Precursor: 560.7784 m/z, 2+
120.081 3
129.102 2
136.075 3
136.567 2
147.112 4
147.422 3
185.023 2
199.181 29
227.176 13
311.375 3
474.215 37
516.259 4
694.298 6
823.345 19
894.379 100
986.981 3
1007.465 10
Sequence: IIAEC[Carbamidomethyl]DLMR [99%]
Mods: carbamidomethylation on C5
Chemical formula: C46H81N13O15S2
Intensity explained: 74%
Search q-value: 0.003
Precursor neutral mass: 1119.542 Da
Order taken from the database: C5-R9
Fragment annotation:
a2	199.181
b2	227.176
y4-H2O	516.259
y5	694.298
y6	823.345
y7	894.379
y8	1007.465

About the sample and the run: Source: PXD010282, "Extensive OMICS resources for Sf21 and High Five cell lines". The study covers Spodoptera frugiperda and Trichoplusia ni. Conditions of this sample: strain: High Five; material: cells; extract: tryptic peptides, high pH reversed-phase prefractionated; method: MaxQuant Andromeda peak list, HCD FTMS. enzyme=trypsin. The peak lists were processed by MaxQuant, which moves fragments of known charge to their 1+ m/z.